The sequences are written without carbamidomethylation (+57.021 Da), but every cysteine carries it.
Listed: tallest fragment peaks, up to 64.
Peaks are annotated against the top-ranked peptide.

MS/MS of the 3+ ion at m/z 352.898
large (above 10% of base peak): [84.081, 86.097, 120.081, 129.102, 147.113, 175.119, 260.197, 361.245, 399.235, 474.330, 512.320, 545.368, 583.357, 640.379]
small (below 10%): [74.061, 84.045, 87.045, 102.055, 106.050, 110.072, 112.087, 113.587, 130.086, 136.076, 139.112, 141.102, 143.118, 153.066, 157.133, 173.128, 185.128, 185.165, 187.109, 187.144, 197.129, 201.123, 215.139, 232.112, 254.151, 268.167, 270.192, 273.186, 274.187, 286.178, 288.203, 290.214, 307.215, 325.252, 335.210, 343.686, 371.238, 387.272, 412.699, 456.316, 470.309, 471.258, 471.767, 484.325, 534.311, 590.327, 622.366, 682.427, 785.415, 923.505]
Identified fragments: y1 +K 147.113, y1++ 74.061, y2 +L 260.197, y3 +T 361.245, y4 +L 474.330, y5 +A 545.368, y5++ 273.186, b2 +RI 270.192, b3 +E 399.235, b4 +I 512.320, b5 +A 583.357, y1-H2O 129.102, y1-NH3 130.086, y4-H2O 456.316, a3 371.238, a4 484.325, internal IA-CO 157.133, internal IA 185.128, internal LT-CO 187.144, internal LT-H2O 197.129, internal LT 215.139, internal ALT-H2O 268.167, internal ALT 286.178, immonium E-H2O 84.045, immonium K-NH3 84.081, immonium L/I 86.097, immonium E 102.055, immonium R-NH3 112.087
Peptide call: RIEIALTLK (confident)
Modified residues: none
Molecular formula: C48H89N13O13
Calculated monoisotopic mass: 1055.6703 Da
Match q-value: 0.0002
Order not shown by the fragments: R1-I2

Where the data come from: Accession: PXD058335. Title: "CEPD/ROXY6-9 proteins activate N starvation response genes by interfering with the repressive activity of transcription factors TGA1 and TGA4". The specimen is from Arabidopsis thaliana. Sample details: strain: Col-0; material: root; treatment: biotin 150 µM, 1 h; extract: streptavidin pull-down of biotinylated proteins. Peptides were generated by digestion with trypsin. Spectrometer: Q Exactive HF. Where isotope peaks gave a fragment's charge, it was converted to its singly charged m/z.